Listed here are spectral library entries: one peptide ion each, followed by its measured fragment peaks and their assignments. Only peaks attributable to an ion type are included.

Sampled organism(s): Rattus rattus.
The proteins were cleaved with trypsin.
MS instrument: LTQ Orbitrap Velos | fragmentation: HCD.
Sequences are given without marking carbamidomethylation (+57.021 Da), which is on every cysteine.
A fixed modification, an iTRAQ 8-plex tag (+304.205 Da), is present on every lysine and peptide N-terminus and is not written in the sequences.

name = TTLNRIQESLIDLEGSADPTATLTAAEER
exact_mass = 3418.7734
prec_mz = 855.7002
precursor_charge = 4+
102.055[0.04] = immonium E
171.113[0.06] = internal-PT-CO
175.119[0.05] = y1
181.097[0.06] = internal-PT-H2O
199.108[0.06] = internal-PT
201.124[0.04] = internal-SL
213.087[0.04] = internal-DP
229.118[0.06] = internal-ID
243.134[0.03] = internal-LE
274.104[0.03] = internal-EGS
304.161[0.10] = y2
331.125[0.07] = internal-GSAD
353.182[0.07] = internal-IQE-H2O
358.162[0.03] = internal-DLE
371.192[0.04] = internal-IQE
433.204[0.05] = y3
504.242[0.10] = y4
566.343[0.05] = b7++
571.296[0.07] = y11-H2O++
575.277[0.13] = y5
580.302[0.19] = y11++
630.863[0.07] = b8++
665.373[0.05] = b9-H2O++
674.379[0.16] = b9++
676.326[0.32] = y6
721.917[0.09] = b10-H2O++
730.921[0.31] = b10++
787.464[0.28] = b11++
789.409[0.16] = y7
835.970[0.03] = b12-H2O++
836.472[0.04] = b12-NH3++
844.977[1.00] = b12++
890.457[0.25] = y8
901.519[0.24] = b13++
961.494[0.14] = y9
966.041[0.25] = b14++
994.551[0.10] = b15++
1029.062[0.10] = b16-H2O++
1038.070[0.05] = b16++
1062.541[0.07] = y10
1064.574[0.06] = b17-H2O++
1122.595[0.05] = b18-NH3++
1131.098[0.25] = b18++
1141.582[0.05] = y11-H2O
1159.597[0.28] = y11
1274.619[0.04] = y12
$$$$
Probability: 0.99

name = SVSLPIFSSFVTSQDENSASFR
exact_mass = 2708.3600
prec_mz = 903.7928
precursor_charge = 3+
101.071[0.05] = immonium Q
158.092[0.09] = y1-NH3
175.119[0.25] = y1
183.149[0.34] = internal-LP-CO
201.123[0.06] = internal-SL
202.081[0.04] = internal-NS
207.113[0.18] = internal-FS-CO
211.144[0.21] = internal-LP
216.099[0.06] = internal-SQ
217.096[0.05] = internal-FS-H2O
235.107[0.11] = internal-FS
245.074[0.05] = internal-DE
305.161[0.06] = y2-NH3
305.209[0.05] = cleaved tag
322.188[0.09] = y2
331.125[0.07] = internal-SQD
358.212[0.05] = internal-PIF
391.210[0.08] = y3-H2O
392.241[0.24] = b1
409.219[0.14] = y3
463.313[0.07] = a2
473.300[0.16] = b2-H2O
480.258[0.09] = y4
491.309[0.28] = b2
549.276[0.09] = y5-H2O
550.346[0.07] = a3
560.331[0.55] = b3-H2O
567.289[0.08] = y5
578.341[0.62] = b3
663.426[0.14] = a4
664.309[0.05] = y6-NH3
673.415[0.48] = b4-H2O
681.332[0.16] = y6
691.426[1.00] = b4
788.478[0.11] = b5
792.368[0.05] = y7-H2O
810.371[0.20] = y7
873.563[0.09] = a6
901.564[0.49] = b6
925.396[0.15] = y8
1036.440[0.07] = y9-NH3
1048.629[0.05] = b7
1140.493[0.09] = y10
1241.536[0.10] = y11
$$$$
Probability: 0.99

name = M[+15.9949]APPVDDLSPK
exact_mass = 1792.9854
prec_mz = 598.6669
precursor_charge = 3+
157.097[0.07] = internal-SP-CO
167.081[0.03] = internal-SP-H2O
169.097[0.05] = internal-AP
169.133[0.11] = internal-PV-CO
185.092[0.03] = internal-SP
197.129[0.04] = internal-PV
201.123[0.10] = internal-LS
231.062[0.04] = internal-DD
274.688[0.44] = y2++
294.181[0.05] = internal-PPV
305.209[0.12] = cleaved tag
312.155[0.09] = internal-PVD
409.208[0.18] = internal-PPVD
427.182[0.12] = internal-PVDD
451.315[0.56] = y1
452.245[0.81] = b1
459.284[0.26] = b2-CH4SO
495.287[0.23] = a2
523.282[1.00] = b2
524.236[0.36] = internal-PPVDD
530.357[0.03] = y2-H2O
548.368[0.48] = y2
620.335[0.07] = b3
635.398[0.06] = y3
816.455[0.03] = b5
982.511[0.10] = b7-CH4SO
1046.508[0.11] = b7
$$$$
Probability: 0.99

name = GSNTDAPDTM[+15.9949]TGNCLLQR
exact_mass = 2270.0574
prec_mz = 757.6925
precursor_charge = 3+
175.119[0.24] = y1
185.092[0.07] = internal-PD-CO
213.087[0.23] = internal-PD
217.082[0.05] = internal-TD
249.090[0.07] = internal-TM[+15.9949]
296.124[0.17] = internal-PDT-H2O
303.177[0.24] = y2
305.209[0.03] = cleaved tag
314.135[0.13] = internal-PDT
362.231[0.14] = b1
416.262[0.21] = y3
421.270[0.02] = a2
431.252[0.04] = b2-H2O
449.263[0.09] = b2
461.170[0.04] = internal-PDTM[+15.9949]
529.346[0.13] = y4
563.306[0.17] = b3
646.343[0.04] = b4-H2O
664.354[0.08] = b4
689.377[0.16] = y5
702.323[0.06] = y12-H2O++
711.332[0.03] = y12++
761.370[0.05] = b5-H2O
762.356[0.05] = b5-NH3
779.381[1.00] = b5
803.419[0.12] = y6
822.425[0.08] = a6
832.407[0.05] = b6-H2O
833.397[0.04] = b6-NH3
843.412[0.03] = y7-NH3
850.418[0.74] = b6
860.442[0.39] = y7
943.480[0.04] = y8-H2O
944.470[0.04] = y8-NH3
961.488[0.35] = y8
1044.525[0.07] = y9-CH4SO
1062.499[0.10] = b8
1108.528[0.04] = y9
1145.563[0.05] = y10-CH4SO
$$$$
Probability: 0.99

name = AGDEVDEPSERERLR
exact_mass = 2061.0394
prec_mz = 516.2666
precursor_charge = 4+
102.055[0.38] = immonium E
112.087[0.06] = immonium R-NH3
157.108[0.10] = y1-H2O
173.056[0.12] = internal-GD
175.119[0.51] = y1
217.082[0.12] = internal-SE
245.077[0.13] = internal-DE
288.203[0.08] = y2
305.210[0.12] = cleaved tag
348.197[0.27] = y8+++
356.716[0.06] = y5-NH3++
365.228[0.08] = y5++
376.247[0.51] = b1
391.211[0.10] = y9+++
433.269[0.25] = b2
464.754[0.10] = y7-NH3++
512.786[0.16] = y8-H2O++
513.278[0.50] = y8-NH3++
521.791[0.65] = y8++
548.295[1.00] = b3
577.308[0.25] = y9-H2O++
577.801[0.39] = y9-NH3++
586.312[0.46] = y9++
634.823[0.08] = y10-H2O++
635.313[0.26] = y10-NH3++
643.826[0.41] = y10++
649.343[0.19] = a4
677.337[0.63] = b4
684.852[0.11] = y11-NH3++
693.361[0.10] = y11++
749.370[0.06] = y12-NH3++
891.430[0.08] = b6
$$$$
Probability: 0.99

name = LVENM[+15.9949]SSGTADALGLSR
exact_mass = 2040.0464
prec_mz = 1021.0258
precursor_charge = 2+
112.087[0.10] = immonium R-NH3
158.092[0.23] = y1-NH3
175.119[0.46] = y1
242.150[0.25] = internal-ALG
245.124[0.32] = y2-NH3
258.107[0.06] = internal-ADA
258.145[0.07] = internal-GLS
262.151[0.11] = y2
288.119[0.08] = internal-TAD
305.208[0.23] = cleaved tag
345.140[0.05] = internal-GTAD
357.175[0.06] = internal-DALG
358.208[0.07] = y3-NH3
390.299[0.28] = a1
415.230[0.10] = y4-NH3
418.294[1.00] = b1
432.256[0.13] = y4
489.368[0.08] = a2
517.363[0.14] = b2
545.341[0.07] = y5
616.377[0.59] = y6
646.409[0.07] = b3
760.443[0.07] = b4
802.442[0.07] = y8
$$$$
Probability: 0.99